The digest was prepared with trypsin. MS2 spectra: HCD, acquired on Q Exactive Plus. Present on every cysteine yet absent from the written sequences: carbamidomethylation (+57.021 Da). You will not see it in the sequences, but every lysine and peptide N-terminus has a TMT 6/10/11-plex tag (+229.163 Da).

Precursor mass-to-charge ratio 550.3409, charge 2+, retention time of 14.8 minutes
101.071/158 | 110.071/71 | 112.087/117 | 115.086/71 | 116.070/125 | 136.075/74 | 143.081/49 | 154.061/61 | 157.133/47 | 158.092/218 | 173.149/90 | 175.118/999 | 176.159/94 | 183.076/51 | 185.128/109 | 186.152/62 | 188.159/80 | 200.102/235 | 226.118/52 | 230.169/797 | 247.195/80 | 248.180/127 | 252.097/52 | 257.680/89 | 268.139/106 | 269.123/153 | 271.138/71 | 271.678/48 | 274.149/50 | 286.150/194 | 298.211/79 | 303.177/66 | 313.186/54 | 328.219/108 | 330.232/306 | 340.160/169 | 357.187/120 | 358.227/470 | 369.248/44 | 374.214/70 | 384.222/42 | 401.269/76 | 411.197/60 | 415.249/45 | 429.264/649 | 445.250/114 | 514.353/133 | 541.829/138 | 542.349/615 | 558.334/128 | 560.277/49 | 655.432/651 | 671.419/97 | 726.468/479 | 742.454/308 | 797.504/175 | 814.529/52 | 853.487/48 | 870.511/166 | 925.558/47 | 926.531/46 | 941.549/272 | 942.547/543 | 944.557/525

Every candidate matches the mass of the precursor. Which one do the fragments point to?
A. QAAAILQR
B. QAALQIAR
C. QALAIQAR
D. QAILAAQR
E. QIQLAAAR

D, namely QAILAAQR. Matched b and y ions per candidate: 8 for A, 6 for B, 10 for C, 14 for D and 4 for E.

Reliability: high, 99%
Fragment assignments: 175.118 [y1+]; 303.177 [y2+]; 374.214 [y3+]; 445.250 [y4+]; 558.334 [y5+]; 671.419 [y6+]; 742.454 [y7+]; 358.227 [b1+]; 429.264 [b2+]; 542.349 [b3+]; 655.432 [b4+]; 726.468 [b5+]; 797.504 [b6+]; 925.558 [b7+]; 158.092 [y1-NH3+]; 286.150 [y2-NH3+]; 357.187 [y3-NH3+]; 330.232 [a1+]; 401.269 [a2+]; 514.353 [a3+]; 541.829 [precursor-NH3++]; 115.086 [internal AA-CO]; 143.081 [internal AA]; 157.133 [internal AI-CO]; 185.128 [internal AI]; 200.102 [internal AQ]; 271.138 [internal AAQ]; 298.211 [internal AIL]; 369.248 [internal AILA]; 384.222 [internal LAAQ]; 101.071 [imm Q]; 112.087 [imm R-NH3]; 230.169 [cleaved tag]